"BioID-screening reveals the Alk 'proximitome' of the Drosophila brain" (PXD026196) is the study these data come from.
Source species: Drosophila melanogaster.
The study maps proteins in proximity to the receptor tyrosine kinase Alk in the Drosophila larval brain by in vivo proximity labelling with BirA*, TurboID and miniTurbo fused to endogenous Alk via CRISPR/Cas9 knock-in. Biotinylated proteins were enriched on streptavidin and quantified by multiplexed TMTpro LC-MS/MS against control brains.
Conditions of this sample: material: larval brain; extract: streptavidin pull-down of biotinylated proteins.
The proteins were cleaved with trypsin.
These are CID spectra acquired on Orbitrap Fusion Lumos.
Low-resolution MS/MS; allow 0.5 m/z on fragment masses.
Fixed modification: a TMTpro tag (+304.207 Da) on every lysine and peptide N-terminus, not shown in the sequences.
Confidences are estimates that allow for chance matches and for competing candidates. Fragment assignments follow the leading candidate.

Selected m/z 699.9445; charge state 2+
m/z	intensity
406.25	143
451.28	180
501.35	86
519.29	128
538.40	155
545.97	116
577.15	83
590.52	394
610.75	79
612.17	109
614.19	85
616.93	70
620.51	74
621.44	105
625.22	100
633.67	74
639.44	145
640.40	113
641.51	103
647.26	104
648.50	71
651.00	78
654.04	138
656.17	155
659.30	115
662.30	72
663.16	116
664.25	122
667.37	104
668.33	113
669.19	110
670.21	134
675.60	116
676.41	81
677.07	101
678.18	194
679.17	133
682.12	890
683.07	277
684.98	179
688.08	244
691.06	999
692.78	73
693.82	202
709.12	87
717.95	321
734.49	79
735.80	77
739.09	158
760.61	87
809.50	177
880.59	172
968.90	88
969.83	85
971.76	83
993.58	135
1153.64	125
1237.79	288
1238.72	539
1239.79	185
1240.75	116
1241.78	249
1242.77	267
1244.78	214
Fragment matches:
  451.28 y_1 +K
  538.40 y_2 +S
  639.44 y_3 +T
  809.50 y_5 +LG
  880.59 y_6 +A
  993.58 y_7 +I
  406.25 b_1 +T
  519.29 b_2 +I
  590.52 b_3 +A
  760.61 b_5 +LG
  621.44 y_3-H2O
  501.35 b_2-H2O
  691.06 parent-H2O(2+)
Candidate peptides:
  TIALGTSK (confidence 98%)
Modifications: only the fixed ones | Precursor mass error: +0.4 ppm | Intensity explained: 27% | Bonds covered: 6 of 7 | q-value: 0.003 | Neutral mass: 1397.874 Da